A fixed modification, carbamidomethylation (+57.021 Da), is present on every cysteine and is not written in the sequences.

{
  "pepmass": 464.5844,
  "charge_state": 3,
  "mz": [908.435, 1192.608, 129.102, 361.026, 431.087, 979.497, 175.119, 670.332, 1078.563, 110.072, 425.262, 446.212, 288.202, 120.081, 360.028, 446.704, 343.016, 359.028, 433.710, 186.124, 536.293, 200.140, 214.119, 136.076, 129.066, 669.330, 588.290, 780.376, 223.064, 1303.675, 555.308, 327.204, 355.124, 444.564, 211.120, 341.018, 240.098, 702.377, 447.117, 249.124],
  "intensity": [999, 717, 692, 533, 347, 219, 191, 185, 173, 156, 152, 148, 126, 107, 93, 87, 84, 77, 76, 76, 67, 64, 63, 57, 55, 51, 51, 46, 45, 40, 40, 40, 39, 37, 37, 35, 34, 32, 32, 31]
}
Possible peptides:
1. AKNVIFSEDRGR	high
Modified residues: none | Formula: C59H98N20O19 | Error: -0.2 ppm | Intensity explained: 27% | Backbone bonds with an ion: 5 of 11 | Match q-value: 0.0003 | Order not shown by the fragments: A1-K2, F6-G11
Peaks accounted for:
- 120.081: imm F
- 175.119: y1
- 200.140: b2
- 327.204: int NVI
- 433.710: y7++
- 588.290: y10-NH3++
- 979.497: y8
- 1078.563: y9
- 1192.608: y10
- 1303.675: y11-NH3

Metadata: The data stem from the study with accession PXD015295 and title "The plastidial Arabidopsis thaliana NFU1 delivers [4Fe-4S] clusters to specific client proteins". The origin of the sample is Arabidopsis thaliana. Sample details: material: seedlings; time: 14 days; extract: anti-GFP co-immunoprecipitate. The enzyme used for digestion was trypsin. Instrument of acquisition: Q Exactive. Note that fragments of known charge are reported as if singly charged.